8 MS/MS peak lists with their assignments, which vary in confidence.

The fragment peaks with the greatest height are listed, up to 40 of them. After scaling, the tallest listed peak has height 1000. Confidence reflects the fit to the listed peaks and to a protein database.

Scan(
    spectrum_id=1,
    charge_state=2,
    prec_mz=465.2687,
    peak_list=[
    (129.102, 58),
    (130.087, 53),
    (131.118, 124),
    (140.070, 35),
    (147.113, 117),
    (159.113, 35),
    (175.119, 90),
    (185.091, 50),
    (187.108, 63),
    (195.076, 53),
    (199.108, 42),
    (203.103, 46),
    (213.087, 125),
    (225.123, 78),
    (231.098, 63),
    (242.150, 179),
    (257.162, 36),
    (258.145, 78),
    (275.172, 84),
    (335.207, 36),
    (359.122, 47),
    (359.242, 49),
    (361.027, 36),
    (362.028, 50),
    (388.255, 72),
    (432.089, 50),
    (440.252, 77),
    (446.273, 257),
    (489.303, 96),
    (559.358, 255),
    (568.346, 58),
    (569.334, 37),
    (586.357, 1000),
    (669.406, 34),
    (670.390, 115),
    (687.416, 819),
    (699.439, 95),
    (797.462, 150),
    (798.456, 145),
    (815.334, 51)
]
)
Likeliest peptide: ETLPTLQK (98%)
Peak labels: 147.113 y1, 275.172 y2, 388.255 y3, 489.303 y4, 586.357 y5, 699.439 y6, 231.098 b2, 129.102 y1-H2O, 130.087 y1-NH3, 257.162 y2-H2O, 258.145 y2-NH3, 568.346 y5-H2O, 569.334 y5-NH3, 213.087 b2-H2O, 203.103 a2, 440.252 int PTLQ

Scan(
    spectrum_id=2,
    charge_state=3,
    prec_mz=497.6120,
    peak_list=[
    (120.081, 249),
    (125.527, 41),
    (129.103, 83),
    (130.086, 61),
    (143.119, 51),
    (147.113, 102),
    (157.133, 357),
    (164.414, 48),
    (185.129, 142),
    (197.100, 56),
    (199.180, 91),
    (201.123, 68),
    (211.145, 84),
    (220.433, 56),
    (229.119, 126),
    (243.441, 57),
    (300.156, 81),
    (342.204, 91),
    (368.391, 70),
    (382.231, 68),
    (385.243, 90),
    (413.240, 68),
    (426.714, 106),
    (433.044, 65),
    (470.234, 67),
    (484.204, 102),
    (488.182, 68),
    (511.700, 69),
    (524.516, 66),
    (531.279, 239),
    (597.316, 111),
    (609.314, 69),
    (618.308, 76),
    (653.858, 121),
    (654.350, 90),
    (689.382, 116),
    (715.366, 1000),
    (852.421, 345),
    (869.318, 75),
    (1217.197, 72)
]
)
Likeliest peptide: ALLNVKADYNIEK (85%)
Peak labels: 147.113 y1, 852.421 y7, 426.714 y7++, 597.316 y10++, 653.858 y11++, 185.129 b2, 413.240 b8++, 129.103 y1-H2O, 130.086 y1-NH3, 531.279 y9-H2O++, 157.133 a2

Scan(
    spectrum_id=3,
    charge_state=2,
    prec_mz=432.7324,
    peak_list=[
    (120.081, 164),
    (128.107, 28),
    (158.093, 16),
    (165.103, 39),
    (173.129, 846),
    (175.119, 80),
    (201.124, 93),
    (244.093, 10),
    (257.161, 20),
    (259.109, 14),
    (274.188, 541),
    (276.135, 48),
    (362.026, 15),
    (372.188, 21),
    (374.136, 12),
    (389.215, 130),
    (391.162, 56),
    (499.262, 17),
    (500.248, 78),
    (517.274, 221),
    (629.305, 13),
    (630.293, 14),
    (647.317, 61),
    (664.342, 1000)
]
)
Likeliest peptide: SIFQDVR (95%)
Peak labels: 175.119 y1, 274.188 y2, 389.215 y3, 517.274 y4, 664.342 y5, 201.124 b2, 158.093 y1-NH3, 257.161 y2-NH3, 372.188 y3-NH3, 499.262 y4-H2O, 500.248 y4-NH3, 647.317 y5-NH3, 173.129 a2, 244.093 int QD, 276.135 int FQ, 391.162 int FQD, 120.081 imm(F)

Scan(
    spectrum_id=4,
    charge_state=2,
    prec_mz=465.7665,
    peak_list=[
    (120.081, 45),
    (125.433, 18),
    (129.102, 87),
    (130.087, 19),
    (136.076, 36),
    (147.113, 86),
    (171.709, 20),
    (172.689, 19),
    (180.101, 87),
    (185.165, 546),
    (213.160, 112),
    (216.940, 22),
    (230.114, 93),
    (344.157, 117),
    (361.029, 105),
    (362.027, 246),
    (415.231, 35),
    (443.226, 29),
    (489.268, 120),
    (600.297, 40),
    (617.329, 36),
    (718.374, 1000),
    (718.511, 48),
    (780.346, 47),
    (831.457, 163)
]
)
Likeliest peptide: VITQNVEK (95%)
Peak labels: 147.113 y1, 489.268 y4, 617.329 y5, 718.374 y6, 831.457 y7, 213.160 b2, 129.102 y1-H2O, 130.087 y1-NH3, 600.297 y5-NH3, 185.165 a2, 230.114 int TQ, 344.157 int TQN, 443.226 int TQNV

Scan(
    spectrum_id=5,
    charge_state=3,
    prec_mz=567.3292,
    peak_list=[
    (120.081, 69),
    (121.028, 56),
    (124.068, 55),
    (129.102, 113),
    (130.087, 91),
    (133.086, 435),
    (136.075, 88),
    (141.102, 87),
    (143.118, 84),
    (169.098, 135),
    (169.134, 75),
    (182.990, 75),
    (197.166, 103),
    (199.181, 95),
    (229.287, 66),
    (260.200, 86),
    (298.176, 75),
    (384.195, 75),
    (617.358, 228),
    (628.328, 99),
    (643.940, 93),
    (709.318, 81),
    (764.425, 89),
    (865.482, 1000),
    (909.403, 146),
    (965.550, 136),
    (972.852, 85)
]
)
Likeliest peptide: unidentified

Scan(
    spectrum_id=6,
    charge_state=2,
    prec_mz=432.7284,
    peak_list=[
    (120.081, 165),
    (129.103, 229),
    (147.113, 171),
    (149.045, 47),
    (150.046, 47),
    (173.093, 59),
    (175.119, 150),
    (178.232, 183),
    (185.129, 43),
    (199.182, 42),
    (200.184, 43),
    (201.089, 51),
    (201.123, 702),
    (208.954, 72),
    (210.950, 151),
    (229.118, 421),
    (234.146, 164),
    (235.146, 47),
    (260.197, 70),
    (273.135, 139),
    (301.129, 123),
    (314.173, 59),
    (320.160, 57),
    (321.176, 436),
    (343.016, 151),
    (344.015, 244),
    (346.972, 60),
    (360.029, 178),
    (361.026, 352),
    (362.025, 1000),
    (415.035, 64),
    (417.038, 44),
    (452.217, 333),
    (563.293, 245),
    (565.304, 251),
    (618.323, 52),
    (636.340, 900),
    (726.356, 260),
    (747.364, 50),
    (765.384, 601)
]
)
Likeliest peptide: VEALMSSK (99%)
Peak labels: 147.113 y1, 234.146 y2, 321.176 y3, 452.217 y4, 565.304 y5, 636.340 y6, 765.384 y7, 229.118 b2, 129.103 y1-H2O, 618.323 y6-H2O, 747.364 y7-H2O, 201.123 a2, 173.093 int EA-CO, 185.129 int AL, 201.089 int EA, 314.173 int EAL

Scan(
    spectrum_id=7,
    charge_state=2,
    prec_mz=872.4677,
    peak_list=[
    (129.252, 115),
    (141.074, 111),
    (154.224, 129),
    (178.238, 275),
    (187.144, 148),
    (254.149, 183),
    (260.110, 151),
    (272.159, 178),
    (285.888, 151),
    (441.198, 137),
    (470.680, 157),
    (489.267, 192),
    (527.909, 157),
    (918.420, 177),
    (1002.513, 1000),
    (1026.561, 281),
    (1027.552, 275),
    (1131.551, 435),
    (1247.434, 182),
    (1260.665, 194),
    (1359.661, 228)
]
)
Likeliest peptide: unidentified

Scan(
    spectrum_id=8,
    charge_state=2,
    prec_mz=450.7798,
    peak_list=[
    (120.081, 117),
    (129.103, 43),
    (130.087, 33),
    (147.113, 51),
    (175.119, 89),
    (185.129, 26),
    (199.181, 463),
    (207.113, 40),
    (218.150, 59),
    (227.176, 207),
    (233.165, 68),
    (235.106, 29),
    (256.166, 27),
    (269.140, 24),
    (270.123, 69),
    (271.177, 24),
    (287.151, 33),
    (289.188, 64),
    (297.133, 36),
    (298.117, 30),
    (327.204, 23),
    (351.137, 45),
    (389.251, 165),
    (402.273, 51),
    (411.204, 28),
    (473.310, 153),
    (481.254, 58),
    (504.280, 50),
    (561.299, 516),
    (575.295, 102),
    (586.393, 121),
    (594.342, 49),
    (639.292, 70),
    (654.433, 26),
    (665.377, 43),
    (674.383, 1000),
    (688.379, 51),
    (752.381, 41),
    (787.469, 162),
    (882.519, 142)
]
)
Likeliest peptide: LLIGDTIR (98%)
Peak labels: 175.119 y1, 389.251 y3, 504.280 y4, 561.299 y5, 674.383 y6, 787.469 y7, 227.176 b2, 271.177 y2-NH3, 199.181 a2

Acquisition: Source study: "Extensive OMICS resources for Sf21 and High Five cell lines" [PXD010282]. Species in the dataset: Spodoptera frugiperda and Trichoplusia ni. Cleaved with trypsin. Fragment peaks have been charge-reduced to 1+ wherever their charge could be determined.